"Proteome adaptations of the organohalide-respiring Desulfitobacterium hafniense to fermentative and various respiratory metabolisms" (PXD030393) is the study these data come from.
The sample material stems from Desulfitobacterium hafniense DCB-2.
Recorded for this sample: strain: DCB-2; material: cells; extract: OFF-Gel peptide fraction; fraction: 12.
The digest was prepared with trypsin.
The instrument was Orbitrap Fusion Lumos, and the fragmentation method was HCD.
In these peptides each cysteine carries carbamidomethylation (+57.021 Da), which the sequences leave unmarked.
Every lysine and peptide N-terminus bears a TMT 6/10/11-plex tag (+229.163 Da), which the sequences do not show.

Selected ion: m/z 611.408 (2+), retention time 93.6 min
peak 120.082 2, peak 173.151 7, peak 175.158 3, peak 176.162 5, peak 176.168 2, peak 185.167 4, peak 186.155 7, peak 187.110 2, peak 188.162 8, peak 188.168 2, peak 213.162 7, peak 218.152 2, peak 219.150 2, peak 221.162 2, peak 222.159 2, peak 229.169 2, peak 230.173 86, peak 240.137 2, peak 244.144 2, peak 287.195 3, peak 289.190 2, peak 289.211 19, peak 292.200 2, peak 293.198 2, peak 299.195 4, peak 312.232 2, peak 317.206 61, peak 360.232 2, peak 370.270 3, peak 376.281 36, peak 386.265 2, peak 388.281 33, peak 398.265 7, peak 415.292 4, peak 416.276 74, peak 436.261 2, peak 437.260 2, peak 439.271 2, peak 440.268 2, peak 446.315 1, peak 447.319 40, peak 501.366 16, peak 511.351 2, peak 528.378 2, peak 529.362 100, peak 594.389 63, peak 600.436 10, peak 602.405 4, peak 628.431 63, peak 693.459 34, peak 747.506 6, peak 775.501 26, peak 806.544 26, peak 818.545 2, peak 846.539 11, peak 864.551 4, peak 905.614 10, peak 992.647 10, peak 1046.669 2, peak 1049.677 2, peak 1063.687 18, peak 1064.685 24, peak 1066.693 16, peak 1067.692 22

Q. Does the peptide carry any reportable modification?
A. None to report.

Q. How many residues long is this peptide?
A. 7 residues in total.

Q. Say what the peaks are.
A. 376.281 = y1, 447.319 = y2, 594.389 = y3, 693.459 = y4, 806.544 = y5, 905.614 = y6, 317.206 = b1, 416.276 = b2, 529.362 = b3, 628.431 = b4, 775.501 = b5, 846.539 = b6, 398.265 = b2-H2O, 511.351 = b3-H2O, 289.211 = a1, 388.281 = a2, 501.366 = a3, 600.436 = a4, 747.506 = a5, 818.545 = a6, 602.405 = parent-H2O(2+), 185.167 = int. VL-CO, 213.162 = int. VL, 312.232 = int. VLV, 360.232 = int. LVF, 120.082 = immonium F, 230.173 = cleaved tag

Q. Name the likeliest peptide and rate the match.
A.
1. SVLVFAK - 99%